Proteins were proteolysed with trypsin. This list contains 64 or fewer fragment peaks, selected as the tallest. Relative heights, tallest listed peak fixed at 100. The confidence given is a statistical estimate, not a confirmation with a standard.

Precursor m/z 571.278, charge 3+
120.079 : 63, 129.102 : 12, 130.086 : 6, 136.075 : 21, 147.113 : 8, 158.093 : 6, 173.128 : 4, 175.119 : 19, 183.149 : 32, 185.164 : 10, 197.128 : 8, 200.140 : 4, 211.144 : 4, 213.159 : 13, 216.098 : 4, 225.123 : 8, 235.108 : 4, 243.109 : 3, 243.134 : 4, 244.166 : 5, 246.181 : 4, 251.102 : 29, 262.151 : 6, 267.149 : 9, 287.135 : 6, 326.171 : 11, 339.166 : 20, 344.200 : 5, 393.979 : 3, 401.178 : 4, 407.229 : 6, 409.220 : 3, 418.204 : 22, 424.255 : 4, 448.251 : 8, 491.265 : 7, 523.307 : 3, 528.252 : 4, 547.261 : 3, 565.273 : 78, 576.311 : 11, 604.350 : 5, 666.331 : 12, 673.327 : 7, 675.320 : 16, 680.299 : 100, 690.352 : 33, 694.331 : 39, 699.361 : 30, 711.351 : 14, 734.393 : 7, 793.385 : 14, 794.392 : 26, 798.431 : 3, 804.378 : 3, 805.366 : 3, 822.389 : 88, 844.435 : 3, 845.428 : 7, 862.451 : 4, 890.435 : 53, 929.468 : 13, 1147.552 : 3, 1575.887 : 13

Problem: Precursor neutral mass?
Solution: 1710.812 Da = 3 × (m/z − 1.00728).

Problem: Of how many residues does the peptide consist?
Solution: Residues: 14.

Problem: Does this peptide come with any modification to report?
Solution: None to report.

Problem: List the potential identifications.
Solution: FFRNEQPIDFGGER, probability 99%

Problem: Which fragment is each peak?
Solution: Imm-F = 120.079; y1-17 = 158.093; y1 = 175.119; int. PI-28 = 183.149; int. PI = 211.144; a2 = 267.149; y2-17 = 287.135; int. PID = 326.171; y4-17 = 401.178; y4 = 418.204; int. RNEQ = 528.252; y5-18 = 547.261; y5 = 565.273; a5 = 666.331; y6 = 680.299; b5 = 694.331; y7 = 793.385; a6 = 794.392; b6-18 = 804.378; b6-17 = 805.366; b6 = 822.389; y8 = 890.435; b9 = 1147.552